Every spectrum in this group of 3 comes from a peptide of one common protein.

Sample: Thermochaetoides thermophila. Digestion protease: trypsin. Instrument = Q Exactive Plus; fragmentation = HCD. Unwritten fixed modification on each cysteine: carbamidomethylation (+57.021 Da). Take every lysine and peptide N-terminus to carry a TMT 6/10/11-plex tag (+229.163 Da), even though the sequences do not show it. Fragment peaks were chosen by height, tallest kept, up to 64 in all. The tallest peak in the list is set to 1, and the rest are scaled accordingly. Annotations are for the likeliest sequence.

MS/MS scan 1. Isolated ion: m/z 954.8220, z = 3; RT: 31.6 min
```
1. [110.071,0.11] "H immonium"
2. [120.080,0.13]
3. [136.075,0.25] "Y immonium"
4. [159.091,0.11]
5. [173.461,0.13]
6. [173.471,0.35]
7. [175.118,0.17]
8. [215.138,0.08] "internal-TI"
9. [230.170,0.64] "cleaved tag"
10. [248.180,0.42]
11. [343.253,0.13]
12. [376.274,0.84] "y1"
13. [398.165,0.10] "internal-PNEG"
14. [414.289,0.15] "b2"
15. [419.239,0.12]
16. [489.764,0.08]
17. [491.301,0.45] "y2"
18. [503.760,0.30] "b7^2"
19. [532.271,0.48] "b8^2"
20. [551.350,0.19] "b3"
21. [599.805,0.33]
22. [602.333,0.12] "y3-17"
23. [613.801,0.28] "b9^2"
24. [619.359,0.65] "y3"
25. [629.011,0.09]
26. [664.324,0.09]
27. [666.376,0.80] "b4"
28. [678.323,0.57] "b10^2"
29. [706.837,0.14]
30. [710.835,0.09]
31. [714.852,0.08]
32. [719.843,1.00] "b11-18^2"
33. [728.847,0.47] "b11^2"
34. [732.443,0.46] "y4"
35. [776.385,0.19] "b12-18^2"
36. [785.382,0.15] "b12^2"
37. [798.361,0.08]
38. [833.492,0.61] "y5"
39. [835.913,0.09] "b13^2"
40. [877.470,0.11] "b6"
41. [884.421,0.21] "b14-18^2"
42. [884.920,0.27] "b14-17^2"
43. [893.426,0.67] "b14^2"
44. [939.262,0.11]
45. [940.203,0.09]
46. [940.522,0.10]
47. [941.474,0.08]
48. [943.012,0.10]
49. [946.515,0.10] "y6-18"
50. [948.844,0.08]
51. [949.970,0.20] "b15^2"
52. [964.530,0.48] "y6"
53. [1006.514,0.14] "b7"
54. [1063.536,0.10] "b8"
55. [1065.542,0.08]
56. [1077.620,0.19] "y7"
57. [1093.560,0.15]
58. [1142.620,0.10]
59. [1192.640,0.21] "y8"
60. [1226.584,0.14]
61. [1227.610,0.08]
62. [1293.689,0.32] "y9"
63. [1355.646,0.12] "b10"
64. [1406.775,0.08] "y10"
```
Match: AIHDPNEGYETITDLMTLQDK, 0.98

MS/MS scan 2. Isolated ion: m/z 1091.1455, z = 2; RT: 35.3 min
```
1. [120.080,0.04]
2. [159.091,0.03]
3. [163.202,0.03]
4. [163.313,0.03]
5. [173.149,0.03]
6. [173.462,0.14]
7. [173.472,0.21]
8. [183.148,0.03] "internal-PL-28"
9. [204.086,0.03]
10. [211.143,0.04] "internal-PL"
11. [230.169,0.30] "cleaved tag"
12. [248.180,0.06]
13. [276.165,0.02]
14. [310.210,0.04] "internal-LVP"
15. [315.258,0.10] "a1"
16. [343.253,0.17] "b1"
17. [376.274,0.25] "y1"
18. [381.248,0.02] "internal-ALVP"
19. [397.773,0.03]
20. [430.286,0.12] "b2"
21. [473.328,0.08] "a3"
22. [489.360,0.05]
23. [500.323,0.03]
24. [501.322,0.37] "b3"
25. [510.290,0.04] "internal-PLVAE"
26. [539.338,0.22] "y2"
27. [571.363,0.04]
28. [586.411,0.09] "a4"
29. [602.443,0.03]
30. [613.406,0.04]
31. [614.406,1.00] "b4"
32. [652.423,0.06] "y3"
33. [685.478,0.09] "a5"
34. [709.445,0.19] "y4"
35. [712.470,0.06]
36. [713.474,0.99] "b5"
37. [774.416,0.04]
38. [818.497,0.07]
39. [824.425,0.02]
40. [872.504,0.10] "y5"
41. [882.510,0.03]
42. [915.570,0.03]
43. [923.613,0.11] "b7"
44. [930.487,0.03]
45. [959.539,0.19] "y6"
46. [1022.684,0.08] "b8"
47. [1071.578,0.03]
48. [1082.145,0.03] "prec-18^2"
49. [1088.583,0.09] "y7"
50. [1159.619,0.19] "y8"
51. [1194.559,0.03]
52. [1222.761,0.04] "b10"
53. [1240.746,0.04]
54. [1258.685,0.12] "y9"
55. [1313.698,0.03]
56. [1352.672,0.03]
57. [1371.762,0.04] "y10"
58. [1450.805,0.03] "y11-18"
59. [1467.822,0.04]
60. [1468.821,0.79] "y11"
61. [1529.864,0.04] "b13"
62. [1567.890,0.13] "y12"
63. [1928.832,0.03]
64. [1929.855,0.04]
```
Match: ISALVPLVAESYGIYK, 0.99

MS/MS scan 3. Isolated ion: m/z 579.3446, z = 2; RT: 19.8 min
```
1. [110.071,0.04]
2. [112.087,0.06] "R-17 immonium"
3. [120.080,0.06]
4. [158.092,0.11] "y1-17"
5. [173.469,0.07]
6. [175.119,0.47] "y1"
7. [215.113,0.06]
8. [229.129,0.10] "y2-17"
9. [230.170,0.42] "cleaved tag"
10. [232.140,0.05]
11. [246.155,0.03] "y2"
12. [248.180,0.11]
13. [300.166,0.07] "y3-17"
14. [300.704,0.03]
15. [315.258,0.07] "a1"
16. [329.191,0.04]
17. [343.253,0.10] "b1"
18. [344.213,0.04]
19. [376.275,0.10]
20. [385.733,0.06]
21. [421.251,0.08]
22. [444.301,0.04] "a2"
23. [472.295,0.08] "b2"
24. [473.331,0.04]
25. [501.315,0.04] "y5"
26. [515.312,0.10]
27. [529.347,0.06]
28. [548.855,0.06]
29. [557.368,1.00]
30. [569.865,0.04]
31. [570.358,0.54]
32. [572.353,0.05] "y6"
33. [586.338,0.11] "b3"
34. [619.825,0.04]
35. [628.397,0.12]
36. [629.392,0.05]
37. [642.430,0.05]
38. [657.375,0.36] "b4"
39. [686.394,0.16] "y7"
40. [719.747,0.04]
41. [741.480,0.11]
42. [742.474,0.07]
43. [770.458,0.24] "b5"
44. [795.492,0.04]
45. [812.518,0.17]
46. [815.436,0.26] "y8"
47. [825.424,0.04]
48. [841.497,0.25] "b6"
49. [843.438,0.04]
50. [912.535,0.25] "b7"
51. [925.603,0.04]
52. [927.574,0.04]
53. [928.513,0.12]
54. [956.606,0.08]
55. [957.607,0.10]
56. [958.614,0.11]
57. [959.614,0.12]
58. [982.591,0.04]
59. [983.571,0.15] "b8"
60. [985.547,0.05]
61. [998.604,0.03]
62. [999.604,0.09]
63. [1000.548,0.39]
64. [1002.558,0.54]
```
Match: LENALAAAR, 0.99

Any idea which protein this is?
Uncharacterized protein (CTHT_0011900, G0S106, Chaetomium thermophilum).

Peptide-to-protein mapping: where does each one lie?
AIHDPNEGYETITDLMTLQDK (150-170), ISALVPLVAESYGIYK (192-207), LENALAAAR (1028-1036).

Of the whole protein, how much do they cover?
Coverage: 46 of 1050 residues, 4%.